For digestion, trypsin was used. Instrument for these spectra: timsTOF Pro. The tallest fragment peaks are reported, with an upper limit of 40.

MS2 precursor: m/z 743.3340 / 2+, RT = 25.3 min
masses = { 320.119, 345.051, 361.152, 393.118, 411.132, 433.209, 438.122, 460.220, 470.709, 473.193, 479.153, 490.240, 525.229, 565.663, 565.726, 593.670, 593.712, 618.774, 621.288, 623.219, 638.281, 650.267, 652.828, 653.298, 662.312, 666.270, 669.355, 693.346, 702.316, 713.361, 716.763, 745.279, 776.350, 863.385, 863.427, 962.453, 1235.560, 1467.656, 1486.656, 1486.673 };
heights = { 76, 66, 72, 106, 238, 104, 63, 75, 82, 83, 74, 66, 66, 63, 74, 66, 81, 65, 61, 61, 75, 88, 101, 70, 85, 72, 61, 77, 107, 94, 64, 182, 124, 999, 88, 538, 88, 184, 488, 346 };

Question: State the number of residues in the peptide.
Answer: 13 residues in total.

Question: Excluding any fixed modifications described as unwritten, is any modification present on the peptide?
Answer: Yes, record carbamidomethylation on C3.

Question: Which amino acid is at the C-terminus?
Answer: R (arginine).

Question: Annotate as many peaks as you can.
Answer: 433.209 -> y3 +EER | 662.312 -> y6 +TAG | 776.350 -> y7 +N | 863.385 -> y8 +S | 962.453 -> y9 +V | 1235.560 -> y11 +C[Carbamidomethyl]I | 411.132 -> b3 +YSC[Carbamidomethyl] | 473.193 -> y4-17 | 653.298 -> y12-17^2+ | 393.118 -> b3-18 | 361.152 -> int(SC[Carbamidomethyl]I) | 460.220 -> int(SC[Carbamidomethyl]IV)

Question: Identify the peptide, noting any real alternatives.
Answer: YSC[Carbamidomethyl]IVSNTAGEER (99%)

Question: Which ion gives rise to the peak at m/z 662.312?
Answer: m/z 662.312 corresponds to y6, i.e. the last 6 residues (TAGEER), charge 1+.

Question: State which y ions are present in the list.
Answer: y3, y6, y7, y8, y9 and y11.

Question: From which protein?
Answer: Hemicentin-1 (A0A8C7P8Q5, Oncorhynchus mykiss), residues 2457 to 2469 (shared; other genes: 5).

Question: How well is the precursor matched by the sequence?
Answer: The calculated m/z comes out at 743.3356, for an error of -2.1 ppm.